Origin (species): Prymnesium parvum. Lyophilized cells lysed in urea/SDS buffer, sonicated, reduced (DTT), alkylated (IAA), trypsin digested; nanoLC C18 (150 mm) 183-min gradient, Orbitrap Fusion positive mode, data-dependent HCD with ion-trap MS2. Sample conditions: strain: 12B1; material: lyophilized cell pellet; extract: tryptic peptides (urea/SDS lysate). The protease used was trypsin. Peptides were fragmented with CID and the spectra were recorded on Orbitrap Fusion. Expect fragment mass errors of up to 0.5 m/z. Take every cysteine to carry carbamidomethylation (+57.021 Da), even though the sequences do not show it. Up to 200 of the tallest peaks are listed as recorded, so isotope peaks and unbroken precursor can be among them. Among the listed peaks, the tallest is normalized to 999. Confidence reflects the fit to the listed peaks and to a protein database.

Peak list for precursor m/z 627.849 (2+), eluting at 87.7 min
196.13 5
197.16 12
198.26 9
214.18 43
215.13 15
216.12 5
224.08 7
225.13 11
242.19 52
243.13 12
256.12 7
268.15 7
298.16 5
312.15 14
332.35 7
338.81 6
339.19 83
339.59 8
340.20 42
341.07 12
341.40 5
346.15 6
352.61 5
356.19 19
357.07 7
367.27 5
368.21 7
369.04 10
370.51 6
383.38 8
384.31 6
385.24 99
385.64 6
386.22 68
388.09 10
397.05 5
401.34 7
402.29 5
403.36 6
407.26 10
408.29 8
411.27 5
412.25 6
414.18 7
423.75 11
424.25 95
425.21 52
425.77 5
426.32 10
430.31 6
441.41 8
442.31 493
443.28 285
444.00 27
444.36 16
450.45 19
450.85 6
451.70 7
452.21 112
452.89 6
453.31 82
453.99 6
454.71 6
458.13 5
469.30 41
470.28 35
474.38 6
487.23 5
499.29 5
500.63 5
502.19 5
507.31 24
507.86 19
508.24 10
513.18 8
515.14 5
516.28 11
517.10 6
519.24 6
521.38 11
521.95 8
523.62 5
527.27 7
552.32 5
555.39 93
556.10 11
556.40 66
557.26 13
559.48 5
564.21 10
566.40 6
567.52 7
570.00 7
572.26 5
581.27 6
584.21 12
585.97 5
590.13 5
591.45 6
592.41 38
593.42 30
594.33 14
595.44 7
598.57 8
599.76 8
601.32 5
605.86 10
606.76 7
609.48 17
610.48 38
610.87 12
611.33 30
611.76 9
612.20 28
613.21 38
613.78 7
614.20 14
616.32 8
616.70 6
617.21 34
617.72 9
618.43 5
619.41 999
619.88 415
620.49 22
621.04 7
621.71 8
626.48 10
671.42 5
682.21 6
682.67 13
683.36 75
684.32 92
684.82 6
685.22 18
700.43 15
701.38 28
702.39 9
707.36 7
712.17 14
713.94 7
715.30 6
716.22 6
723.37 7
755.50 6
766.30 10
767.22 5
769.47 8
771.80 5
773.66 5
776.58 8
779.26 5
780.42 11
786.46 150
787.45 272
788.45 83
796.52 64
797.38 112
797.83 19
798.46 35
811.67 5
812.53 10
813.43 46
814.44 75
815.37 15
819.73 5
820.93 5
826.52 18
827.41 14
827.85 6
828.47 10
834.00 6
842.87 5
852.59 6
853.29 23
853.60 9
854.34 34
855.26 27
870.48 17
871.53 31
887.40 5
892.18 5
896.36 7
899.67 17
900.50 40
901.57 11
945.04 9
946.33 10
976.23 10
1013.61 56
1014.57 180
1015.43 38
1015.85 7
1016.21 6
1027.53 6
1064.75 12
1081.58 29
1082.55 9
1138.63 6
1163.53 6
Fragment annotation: 385.24 -> y3, 442.31 -> y4, 555.39 -> y5, 786.46 -> y7, 1013.61 -> y9, 507.31 -> y9++, 242.19 -> b2, 469.30 -> b4, 813.43 -> b7, 424.25 -> y4-H2O, 339.19 -> b3-NH3, 452.21 -> b4-NH3, 683.36 -> b6-NH3, 796.52 -> b7-NH3, 214.18 -> a2
Top hit: QINICALGPLR, 99%
PTMs: only the fixed ones
Chemical formula: C54H95N17O15S
Share of listed intensity explained: 25%